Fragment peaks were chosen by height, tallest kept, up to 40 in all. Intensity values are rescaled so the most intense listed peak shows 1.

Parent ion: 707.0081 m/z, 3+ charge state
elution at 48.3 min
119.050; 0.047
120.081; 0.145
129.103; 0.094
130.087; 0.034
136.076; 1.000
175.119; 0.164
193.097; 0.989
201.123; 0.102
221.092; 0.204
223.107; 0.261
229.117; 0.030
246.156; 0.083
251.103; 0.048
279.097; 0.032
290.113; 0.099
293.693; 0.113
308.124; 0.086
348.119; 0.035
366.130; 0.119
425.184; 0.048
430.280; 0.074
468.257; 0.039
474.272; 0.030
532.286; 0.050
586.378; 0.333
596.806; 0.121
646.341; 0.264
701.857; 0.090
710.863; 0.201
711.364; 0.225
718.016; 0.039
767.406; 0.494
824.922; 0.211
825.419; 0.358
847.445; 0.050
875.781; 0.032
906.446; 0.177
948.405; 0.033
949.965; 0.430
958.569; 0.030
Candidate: GYSYDLEVEQAYDLARRA - 99%
Chemical formula: C93H139N25O32
Precursor error: +0.3 ppm
Backbone bonds with an ion: 11 of 17
Protein match: Proteasome subunit beta type-5 (PSMB5, P28074)
Residues: 201-218
Organism: Homo sapiens
Measured neutral mass: 2118.002 Da
Order taken from the database: G1-Y2, A11-D13, L14-R16, R17-A18
Fragment matches:
119.050; 0.047 (?)
120.081; 0.145 (?)
129.103; 0.094 (?)
130.087; 0.034 (?)
136.076; 1.000 (imm. Y)
175.119; 0.164 (?)
193.097; 0.989 (a2)
201.123; 0.102 (int(DL-28))
221.092; 0.204 (b2)
223.107; 0.261 (int(YS-28))
229.117; 0.030 (int(DL))
246.156; 0.083 (y2)
251.103; 0.048 (int(YS))
279.097; 0.032 (int(YD))
290.113; 0.099 (b3-18)
293.693; 0.113 (y5^2)
308.124; 0.086 (b3)
348.119; 0.035 (int(SYD-18))
366.130; 0.119 (int(SYD))
425.184; 0.048 (?)
430.280; 0.074 (?)
468.257; 0.039 (y8^2)
474.272; 0.030 (?)
532.286; 0.050 (y9^2)
586.378; 0.333 (y5)
596.806; 0.121 (y10^2)
646.341; 0.264 (y11^2)
701.857; 0.090 (y12-18^2)
710.863; 0.201 (y12^2)
711.364; 0.225 (y12^2+i)
718.016; 0.039 (?)
767.406; 0.494 (y13^2)
824.922; 0.211 (y14^2)
825.419; 0.358 (y14^2+i)
847.445; 0.050 (y7-17)
875.781; 0.032 (?)
906.446; 0.177 (y15^2)
948.405; 0.033 (?)
949.965; 0.430 (y16^2)
958.569; 0.030 (?)

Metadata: Organism of origin: Homo sapiens. The fragmentation method was HCD.